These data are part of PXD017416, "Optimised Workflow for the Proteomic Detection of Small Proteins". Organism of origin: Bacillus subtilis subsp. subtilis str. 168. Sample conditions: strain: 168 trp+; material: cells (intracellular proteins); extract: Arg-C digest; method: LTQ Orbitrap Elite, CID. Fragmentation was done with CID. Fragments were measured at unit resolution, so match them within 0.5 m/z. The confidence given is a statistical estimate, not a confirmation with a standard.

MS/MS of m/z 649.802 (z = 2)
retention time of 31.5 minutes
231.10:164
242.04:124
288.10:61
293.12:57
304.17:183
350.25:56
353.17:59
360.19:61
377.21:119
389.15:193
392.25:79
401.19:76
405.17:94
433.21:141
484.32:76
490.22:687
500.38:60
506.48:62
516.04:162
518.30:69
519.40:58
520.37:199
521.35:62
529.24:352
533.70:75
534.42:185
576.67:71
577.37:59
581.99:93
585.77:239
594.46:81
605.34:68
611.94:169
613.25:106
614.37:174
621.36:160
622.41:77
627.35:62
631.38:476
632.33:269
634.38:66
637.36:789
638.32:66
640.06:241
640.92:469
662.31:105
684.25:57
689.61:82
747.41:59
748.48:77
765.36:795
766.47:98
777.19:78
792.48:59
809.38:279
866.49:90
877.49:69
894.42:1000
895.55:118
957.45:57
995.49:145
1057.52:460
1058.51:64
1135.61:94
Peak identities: 304.17 = y2 +ER | 433.21 = y3 +E | 490.22 = y4 +G | 637.36 = y5 +F | 765.36 = y6 +Q | 894.42 = y7 +E | 1057.52 = y8 +Y | 529.24 = y8(2+) | 585.77 = y9(2+) +L | 614.37 = y10(2+) +G | 242.04 = b3 +AGL | 405.17 = b4 +Y | 662.31 = b6 +EQ | 809.38 = b7 +F | 866.49 = b8 +G | 995.49 = b9 +E | 747.41 = y6-H2O | 520.37 = y8-H2O(2+) | 605.34 = y10-H2O(2+) | 792.48 = b7-NH3 | 377.21 = a4 | 634.38 = a6 | 640.92 = prec-H2O(2+) | 638.32 = y5 isotope | 766.47 = y6 isotope | 895.55 = y7 isotope | 1058.51 = y8 isotope
Top hit: AGLYEQFGEER 99%
Molecular formula: C57H83N15O20
Share of listed intensity explained: 64%
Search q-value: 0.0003
Termini: one end was not made by the enzyme
Stretches of unproven order: E10-R11